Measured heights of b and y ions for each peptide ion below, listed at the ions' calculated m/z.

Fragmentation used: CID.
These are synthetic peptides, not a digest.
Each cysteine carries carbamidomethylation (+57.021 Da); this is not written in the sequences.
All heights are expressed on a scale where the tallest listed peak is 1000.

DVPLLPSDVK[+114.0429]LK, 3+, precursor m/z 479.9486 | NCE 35
- 215.103 | 80 = b(2)
- 450.761 | 10 = y(7)++
- 563.845 | 10 = y(9)++
- 612.372 | 1000 = y(10)++

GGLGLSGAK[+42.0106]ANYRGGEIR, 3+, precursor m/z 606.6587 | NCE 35
- 228.134 | 10 = b(3)
- 285.156 | 30 = b(4)
- 288.203 | 50 = y(2)
- 398.240 | 110 = b(5)
- 425.730 | 20 = y(7)++
- 474.267 | 20 = y(4)
- 482.752 | 40 = y(8)++
- 485.272 | 70 = b(6)
- 518.270 | 70 = y(9)++
- 531.289 | 50 = y(5)
- 542.293 | 20 = b(7)
- 638.841 | 60 = y(11)++
- 644.344 | 10 = b(13)++
- 667.352 | 500 = y(12)++
- 710.868 | 1000 = y(13)++
- 765.887 | 30 = b(16)++
- 767.410 | 160 = y(14)++
- 783.436 | 20 = b(9)
- 795.921 | 270 = y(15)++

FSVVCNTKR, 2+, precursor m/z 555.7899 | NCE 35
- 175.119 | 96 = y(1)
- 235.108 | 110 = b(2)
- 303.214 | 55 = y(2)
- 334.176 | 137 = b(3)
- 339.671 | 110 = y(5)++
- 389.205 | 315 = y(6)++
- 404.262 | 82 = y(3)
- 433.245 | 110 = b(4)
- 438.740 | 835 = y(7)++
- 468.734 | 27 = b(8)++
- 482.256 | 603 = y(8)++
- 518.305 | 233 = y(4)
- 593.275 | 41 = b(5)
- 678.335 | 1000 = y(5)
- 707.318 | 27 = b(6)
- 777.404 | 918 = y(6)
- 808.366 | 41 = b(7)
- 876.472 | 260 = y(7)
- 936.461 | 82 = b(8)
- 963.504 | 110 = y(8)

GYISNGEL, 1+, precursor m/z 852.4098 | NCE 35
- 334.176 | 80 = b(3)
- 421.208 | 80 = b(4)
- 432.209 | 160 = y(4)
- 519.241 | 760 = y(5)
- 535.251 | 120 = b(5)
- 592.273 | 160 = b(6)
- 632.325 | 680 = y(6)
- 721.315 | 1000 = b(7)

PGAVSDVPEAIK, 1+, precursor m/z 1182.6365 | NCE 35
- 412.219 | 20 = b(5)
- 527.246 | 210 = b(6)
- 557.329 | 1000 = y(5)
- 626.314 | 210 = b(7)
- 656.398 | 660 = y(6)
- 723.367 | 30 = b(8)
- 771.425 | 80 = y(7)
- 852.410 | 140 = b(9)
- 858.457 | 190 = y(8)
- 923.447 | 380 = b(10)
- 957.525 | 70 = y(9)
- 1028.562 | 120 = y(10)
- 1036.531 | 560 = b(11)
- 1085.584 | 30 = y(11)

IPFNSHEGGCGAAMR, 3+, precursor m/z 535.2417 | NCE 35
- 211.144 | 22 = b(2)
- 306.159 | 22 = y(2)
- 333.147 | 22 = y(6)++
- 348.677 | 67 = b(6)++
- 361.657 | 133 = y(7)++
- 377.197 | 67 = y(3)
- 413.198 | 89 = b(7)++
- 441.709 | 44 = b(8)++
- 448.234 | 67 = y(4)
- 454.689 | 67 = y(9)++
- 470.220 | 44 = b(9)++
- 472.255 | 22 = b(4)
- 505.255 | 178 = y(5)
- 523.219 | 156 = y(10)++
- 550.235 | 22 = b(10)++
- 566.735 | 67 = y(11)++
- 614.264 | 44 = b(12)++
- 623.756 | 111 = y(12)++
- 665.286 | 44 = y(6)
- 696.346 | 67 = b(6)
- 697.290 | 756 = y(13)++
- 722.307 | 44 = y(7)
- 745.817 | 1000 = y(14)++
- 779.329 | 111 = y(8)

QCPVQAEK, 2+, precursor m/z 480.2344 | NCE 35
- 147.113 | 30 = y(1)
- 276.155 | 91 = y(2)
- 289.096 | 182 = b(2)
- 336.190 | 667 = y(6)++
- 347.193 | 273 = y(3)
- 416.205 | 30 = y(7)++
- 475.251 | 61 = y(4)
- 574.320 | 61 = y(5)
- 613.276 | 61 = b(5)
- 671.372 | 1000 = y(6)

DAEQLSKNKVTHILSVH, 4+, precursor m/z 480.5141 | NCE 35
- 156.077 | 200 = y(1)
- 187.071 | 100 = b(2)
- 255.145 | 30 = y(2)
- 284.676 | 80 = y(5)++
- 316.114 | 30 = b(3)
- 338.845 | 20 = b(9)+++
- 342.177 | 120 = y(3)
- 353.206 | 60 = y(6)++
- 383.224 | 30 = y(10)+++
- 403.730 | 60 = y(7)++
- 405.551 | 10 = b(11)+++
- 425.923 | 40 = y(11)+++
- 444.173 | 70 = b(4)
- 451.237 | 100 = b(12)+++
- 453.264 | 120 = y(8)++
- 455.261 | 530 = y(4)
- 488.932 | 30 = b(13)+++
- 492.628 | 110 = y(13)+++
- 507.764 | 20 = b(9)++
- 517.311 | 30 = y(9)++
- 526.626 | 50 = b(14)+++
- 535.314 | 290 = y(14)+++
- 555.637 | 40 = b(15)+++
- 557.257 | 60 = b(5)
- 568.345 | 100 = y(5)
- 574.333 | 100 = y(10)++
- 578.328 | 1000 = y(15)+++
- 588.660 | 40 = b(16)+++
- 602.007 | 140 = y(16)+++
- 607.822 | 20 = b(11)++
- 638.380 | 10 = y(11)++
- 644.289 | 20 = b(6)
- 676.352 | 750 = b(12)++
- 681.896 | 40 = y(12)++
- 705.404 | 20 = y(6)
- 732.894 | 60 = b(13)++
- 738.438 | 60 = y(13)++
- 789.436 | 60 = b(14)++
- 806.452 | 40 = y(7)
- 832.952 | 20 = b(15)++

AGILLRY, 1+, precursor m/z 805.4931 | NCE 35
- 242.150 | 120 = b(3)
- 338.182 | 60 = y(2)
- 355.234 | 320 = b(4)
- 451.266 | 80 = y(3)
- 468.318 | 160 = b(5)
- 564.350 | 60 = y(4)
- 624.419 | 1000 = b(6)
- 677.434 | 60 = y(5)
- 734.456 | 30 = y(6)

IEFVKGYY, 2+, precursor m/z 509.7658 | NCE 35
- 182.081 | 130 = y(1)
- 243.134 | 410 = b(2)
- 345.145 | 20 = y(2)
- 388.703 | 10 = y(6)++
- 390.202 | 60 = b(3)
- 402.166 | 20 = y(3)
- 419.229 | 80 = b(7)++
- 453.224 | 20 = y(7)++
- 489.271 | 50 = b(4)
- 530.261 | 60 = y(4)
- 617.366 | 10 = b(5)
- 629.329 | 110 = y(5)
- 674.387 | 10 = b(6)
- 776.398 | 1000 = y(6)
- 837.451 | 230 = b(7)
- 905.440 | 70 = y(7)

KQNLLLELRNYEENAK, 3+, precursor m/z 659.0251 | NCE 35
- 218.150 | 10 = y(2)
- 257.161 | 20 = b(2)
- 295.643 | 10 = y(5)++
- 332.193 | 40 = y(3)
- 355.732 | 50 = b(6)++
- 371.204 | 100 = b(3)
- 461.235 | 70 = y(4)
- 476.795 | 10 = b(8)++
- 484.288 | 140 = b(4)
- 512.246 | 60 = y(8)++
- 554.846 | 60 = b(9)++
- 568.788 | 770 = y(9)++
- 590.278 | 50 = y(5)
- 597.372 | 70 = b(5)
- 611.867 | 20 = b(10)++
- 633.310 | 190 = y(10)++
- 689.852 | 320 = y(11)++
- 693.399 | 40 = b(11)++
- 710.456 | 60 = b(6)
- 746.394 | 370 = y(12)++
- 753.341 | 20 = y(6)
- 757.920 | 60 = b(12)++
- 802.936 | 1000 = y(13)++
- 822.441 | 100 = b(13)++
- 839.499 | 160 = b(7)
- 867.384 | 410 = y(7)
- 879.463 | 100 = b(14)++
- 914.981 | 80 = b(15)++
- 923.987 | 30 = y(15)++
- 952.583 | 10 = b(8)

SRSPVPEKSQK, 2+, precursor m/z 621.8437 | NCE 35
- 244.140 | 93 = b(2)
- 275.171 | 47 = y(2)
- 310.174 | 23 = y(5)++
- 331.172 | 70 = b(3)
- 362.203 | 209 = y(3)
- 377.198 | 47 = b(7)++
- 428.225 | 47 = b(4)
- 484.762 | 116 = b(9)++
- 490.298 | 186 = y(4)
- 500.277 | 140 = y(9)++
- 527.294 | 1000 = b(5)
- 548.791 | 349 = b(10)++
- 578.328 | 47 = y(10)++
- 716.394 | 465 = y(6)
- 753.389 | 395 = b(7)
- 881.484 | 488 = b(8)
- 912.515 | 70 = y(8)
- 968.516 | 140 = b(9)
- 999.547 | 116 = y(9)
- 1096.575 | 116 = b(10)

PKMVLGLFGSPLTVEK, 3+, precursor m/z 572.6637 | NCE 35
- 226.155 | 30 = b(2)
- 276.155 | 40 = y(2)
- 343.708 | 310 = y(6)++
- 357.195 | 40 = b(3)
- 370.230 | 160 = b(7)++
- 375.224 | 30 = y(3)
- 387.224 | 140 = y(7)++
- 415.735 | 40 = y(8)++
- 443.765 | 190 = b(8)++
- 456.264 | 40 = b(4)
- 472.275 | 60 = b(9)++
- 476.271 | 80 = y(4)
- 489.269 | 360 = y(9)++
- 515.791 | 240 = b(10)++
- 545.811 | 50 = y(10)++
- 564.318 | 20 = b(11)++
- 589.356 | 40 = y(5)
- 620.860 | 20 = b(12)++
- 626.369 | 150 = b(6)
- 630.864 | 30 = y(12)++
- 671.384 | 40 = b(13)++
- 686.408 | 760 = y(6)
- 720.918 | 20 = b(14)++
- 739.453 | 550 = b(7)
- 745.918 | 30 = y(14)++
- 773.440 | 650 = y(7)
- 785.439 | 110 = b(15)++
- 830.462 | 1000 = y(8)
- 886.522 | 120 = b(8)
- 943.543 | 50 = b(9)
- 977.530 | 240 = y(9)
- 1030.575 | 70 = b(10)